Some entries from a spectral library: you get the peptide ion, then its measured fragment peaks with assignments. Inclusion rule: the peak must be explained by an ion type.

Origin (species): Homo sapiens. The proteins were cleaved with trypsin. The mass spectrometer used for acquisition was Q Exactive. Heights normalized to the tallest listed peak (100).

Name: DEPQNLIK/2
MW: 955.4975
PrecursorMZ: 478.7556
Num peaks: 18
129.103 2 y1-H2O
130.087 2 y1-NH3
147.113 3 y1
217.082 19 a2
226.119 4 int. PQ
245.077 4 b2
260.197 2 y2
340.162 15 int. PQN
341.219 2 int. NLI
348.209 3 y6-NH3++
356.722 27 y6++
373.284 1 y3
453.246 33 int. PQNL
487.325 10 y4
566.331 12 int. PQNLI
598.354 6 y5-NH3
615.383 15 y5
712.436 100 y6
Confidence in the match: 99%

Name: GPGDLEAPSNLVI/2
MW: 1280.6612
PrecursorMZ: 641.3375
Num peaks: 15
132.102 2 y1
229.118 1 int. DL
231.170 4 y2
270.109 3 int. PGD
299.135 4 a4
327.129 5 b4
412.220 8 int. PSNL
422.202 2 b5-H2O
569.258 6 b6
622.283 4 b7-H2O
806.370 24 b9-H2O
920.404 60 b10-H2O
938.424 100 b10
1034.479 34 b11-NH3
1051.504 49 b11
Confidence in the match: 98%

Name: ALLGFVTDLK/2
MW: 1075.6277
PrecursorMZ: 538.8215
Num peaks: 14
120.081 5 imm(F)
129.103 2 y1-H2O
147.113 2 y1
157.134 13 a2
185.130 11 b2
205.099 1 int. GF
260.197 8 y2
316.149 3 int. VTD
375.224 4 y3
476.273 12 y4
575.342 15 y5
722.411 16 y6
779.431 93 y7
892.516 100 y8
Confidence in the match: 99%

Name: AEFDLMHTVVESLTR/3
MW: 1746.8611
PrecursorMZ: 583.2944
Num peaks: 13
120.081 5 imm(F)
173.093 9 a2
201.087 6 b2
263.104 2 int. FD
376.185 4 int. FDL
476.284 8 y4
512.286 17 y9-H2O++
521.289 6 y9++
605.326 14 y5
704.399 37 y6
803.467 30 y7
904.513 100 y8
1041.571 57 y9
Confidence in the match: 99%

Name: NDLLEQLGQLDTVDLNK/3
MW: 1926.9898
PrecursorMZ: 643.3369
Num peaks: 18
129.102 2 y1-H2O
147.113 1 y1
186.088 2 int. GQ
201.124 3 int. TV
202.083 2 a2
230.078 10 b2
243.132 3 int. LE
258.108 4 int. EQ
261.156 7 y2
299.172 3 int. QLG
316.150 3 int. DTV
343.161 26 b3
371.192 5 int. LEQ
431.176 7 int. DTVD
489.266 12 y4
689.384 39 y6
713.347 11 b6
804.410 100 y7
Confidence in the match: 99%

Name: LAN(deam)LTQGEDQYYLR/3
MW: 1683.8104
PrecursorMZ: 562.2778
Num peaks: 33
136.076 9 imm(Y)
157.134 3 a2
175.119 6 y1
187.072 3 int. AN(deam)
197.129 1 int. LT-H2O
215.139 1 int. LT
230.114 3 int. TQ
244.093 2 int. DQ
249.160 10 int. YL-CO
271.176 3 y2-NH3
277.155 6 int. YL
288.203 10 y2
300.156 20 b3
302.099 1 int. GED
312.156 4 int. N(deam)LT-H2O
330.166 2 int. N(deam)LT
385.244 4 a4
401.205 4 int. AN(deam)LT
413.238 3 b4
430.156 2 int. QGED
434.239 2 y3-NH3
451.267 50 y3
496.281 6 b5-H2O
514.288 4 b5
577.268 5 y9-H2O++
614.331 86 y4
725.363 56 y5-NH3
742.389 68 y5
840.391 22 y6-NH3
857.416 88 y6
986.460 19 y7
1025.471 22 y8-H2O
1043.480 100 y8
Confidence in the match: 95%